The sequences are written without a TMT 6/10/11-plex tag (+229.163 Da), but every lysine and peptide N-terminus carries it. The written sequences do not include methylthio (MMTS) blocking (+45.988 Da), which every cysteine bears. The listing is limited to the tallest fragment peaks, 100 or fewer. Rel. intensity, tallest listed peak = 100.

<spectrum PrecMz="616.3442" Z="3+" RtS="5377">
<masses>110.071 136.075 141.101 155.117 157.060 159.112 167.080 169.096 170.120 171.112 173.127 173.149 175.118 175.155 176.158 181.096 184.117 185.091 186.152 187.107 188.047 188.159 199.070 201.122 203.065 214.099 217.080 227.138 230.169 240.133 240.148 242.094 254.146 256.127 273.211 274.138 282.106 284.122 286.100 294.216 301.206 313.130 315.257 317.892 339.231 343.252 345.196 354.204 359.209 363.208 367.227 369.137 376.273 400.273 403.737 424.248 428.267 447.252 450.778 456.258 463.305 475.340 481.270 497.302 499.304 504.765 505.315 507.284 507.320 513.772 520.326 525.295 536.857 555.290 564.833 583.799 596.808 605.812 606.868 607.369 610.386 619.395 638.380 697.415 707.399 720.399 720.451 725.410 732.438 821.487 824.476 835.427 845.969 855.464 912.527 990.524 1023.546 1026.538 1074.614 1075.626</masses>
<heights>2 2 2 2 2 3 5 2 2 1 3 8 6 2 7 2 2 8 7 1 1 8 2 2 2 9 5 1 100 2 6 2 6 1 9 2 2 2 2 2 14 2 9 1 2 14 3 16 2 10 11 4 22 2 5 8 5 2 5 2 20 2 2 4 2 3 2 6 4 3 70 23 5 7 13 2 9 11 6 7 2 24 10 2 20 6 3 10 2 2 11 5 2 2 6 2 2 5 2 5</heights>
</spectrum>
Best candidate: HGTLSVSDTTVGSK
Match confidence: 0.99
Calculated monoisotopic mass: 1846.0202 Da
Share of listed intensity explained: 65%
Bond coverage: 12 of 13
Protein: Nucleolar protein 10 (Nol10, Q66H99)
Protein's organism: Rattus norvegicus
Precursor neutral mass: 1846.011 Da
Ions assigned:
- 376.273: y1+
- 463.305: y2+
- 520.326: y3+
- 619.395: y4+
- 821.487: y6+
- 1023.546: y8+
- 367.227: b1+
- 184.117: b1++
- 424.248: b2+
- 525.295: b3+
- 638.380: b4+
- 725.410: b5+
- 363.208: b5++
- 824.476: b6+
- 456.258: b7++
- 1026.538: b8+
- 513.772: b8++
- 596.808: y10-NH3++
- 507.284: b3-H2O+
- 254.146: b3-H2O++
- 707.399: b5-H2O+
- 354.204: b5-H2O++
- 403.737: b6-H2O++
- 447.252: b7-H2O++
- 504.765: b8-H2O++
- 555.290: b9-H2O++
- 605.812: b10-H2O++
- 339.231: a1+
- 497.302: a3+
- 610.386: a4+
- 697.415: a5+
- 159.112: internal SV-CO
- 169.096: internal SV-H2O
- 173.127: internal LS-CO
- 187.107: internal SV
- 199.070: internal DT-H2O
- 201.122: internal LS
- 203.065: internal SD
- 217.080: internal DT
- 256.127: internal SVS-H2O
- 274.138: internal SVS
- 110.071: imm H
- 230.169: whole tag

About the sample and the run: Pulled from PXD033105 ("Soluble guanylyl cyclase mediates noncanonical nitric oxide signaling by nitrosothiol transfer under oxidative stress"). The study covers Mus musculus and Rattus norvegicus. Protease: trypsin. The mass spectrometer used for acquisition was Q Exactive HF.